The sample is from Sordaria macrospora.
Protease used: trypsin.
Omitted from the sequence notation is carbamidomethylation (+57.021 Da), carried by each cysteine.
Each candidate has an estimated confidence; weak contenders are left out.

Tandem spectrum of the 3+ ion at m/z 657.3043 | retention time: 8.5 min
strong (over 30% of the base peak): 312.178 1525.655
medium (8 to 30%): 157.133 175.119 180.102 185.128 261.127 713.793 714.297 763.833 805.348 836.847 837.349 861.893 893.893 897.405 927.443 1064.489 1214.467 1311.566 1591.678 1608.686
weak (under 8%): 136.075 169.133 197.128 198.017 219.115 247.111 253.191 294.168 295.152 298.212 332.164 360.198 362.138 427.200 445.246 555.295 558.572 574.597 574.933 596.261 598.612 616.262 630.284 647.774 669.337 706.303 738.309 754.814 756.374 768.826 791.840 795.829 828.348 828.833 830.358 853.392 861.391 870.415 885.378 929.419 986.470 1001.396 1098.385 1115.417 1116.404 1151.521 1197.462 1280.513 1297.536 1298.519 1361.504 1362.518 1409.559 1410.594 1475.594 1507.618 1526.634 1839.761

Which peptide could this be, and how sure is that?
LAIM[+15.9949]VDCSHGNSNKDHR (near certain)

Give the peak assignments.
y2 at 312.178, y13 at 1525.655, a2 at 157.133, b2 at 185.128, y14-CH4SO at 1608.686, y11 at 1311.566, y8 at 927.443, b14-NH3^2+ at 763.833, y1 at 175.119, y9 at 1064.489, int IM[+15.9949] at 261.127, y14^2+ at 836.847, y12^2+ at 713.793, b3 at 298.212, y6 at 756.374, int AIM[+15.9949] at 332.164, y12-NH3 at 1409.559, b4 at 445.246, y13-H2O at 1507.618, y10 at 1151.521, y14-NH3^2+ at 828.348, y2-H2O at 294.168, y16-NH3 at 1839.761, y13-NH3^2+ at 754.814, int M[+15.9949]V-CO at 219.115, y3 at 427.200, int M[+15.9949]V at 247.111, y7 at 870.415, y4 at 555.295, int M[+15.9949]VD at 362.138, y7-NH3 at 853.392, y2-NH3 at 295.152, y11-NH3^2+ at 647.774, y5 at 669.337

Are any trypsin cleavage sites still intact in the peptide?
The enzyme failed to cut after K14, giving a count of 1.

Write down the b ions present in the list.
b2, b3 and b4.